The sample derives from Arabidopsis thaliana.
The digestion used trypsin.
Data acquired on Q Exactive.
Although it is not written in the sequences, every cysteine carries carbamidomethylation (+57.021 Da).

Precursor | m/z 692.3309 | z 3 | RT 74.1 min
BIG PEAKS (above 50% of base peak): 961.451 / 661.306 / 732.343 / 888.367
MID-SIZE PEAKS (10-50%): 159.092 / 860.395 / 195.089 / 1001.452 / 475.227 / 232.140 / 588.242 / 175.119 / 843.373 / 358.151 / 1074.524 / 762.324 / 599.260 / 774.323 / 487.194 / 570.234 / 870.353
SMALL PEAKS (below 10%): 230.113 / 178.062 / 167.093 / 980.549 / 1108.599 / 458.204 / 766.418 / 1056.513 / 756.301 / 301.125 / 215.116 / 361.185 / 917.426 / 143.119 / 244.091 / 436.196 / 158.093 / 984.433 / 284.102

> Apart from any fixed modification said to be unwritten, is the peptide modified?
None to report.

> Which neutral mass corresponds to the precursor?
The expression (m/z − 1.00728) × 3 evaluates to 2073.971 Da.

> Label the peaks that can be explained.
m/z 175.119: y1
m/z 232.140: y2
m/z 361.185: y3
m/z 475.227: y4
m/z 661.306: y5
m/z 732.343: y6
m/z 860.395: y7
m/z 961.451: y8
m/z 1074.524: y9
m/z 195.089: b2
m/z 358.151: b3
m/z 487.194: b4
m/z 588.242: b5
m/z 774.323: b6
m/z 888.367: b7
m/z 1001.452: b8
m/z 158.093: y1-NH3
m/z 215.116: y2-NH3
m/z 458.204: y4-NH3
m/z 843.373: y7-NH3
m/z 570.234: b5-H2O
m/z 870.353: b7-H2O
m/z 167.093: a2
m/z 230.113: internal TQ
m/z 244.091: internal NE
m/z 159.092: Imm-W

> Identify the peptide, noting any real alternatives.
{"GHYETWNLLTQAWNEGR": 0.99}

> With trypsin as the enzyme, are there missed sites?
None present.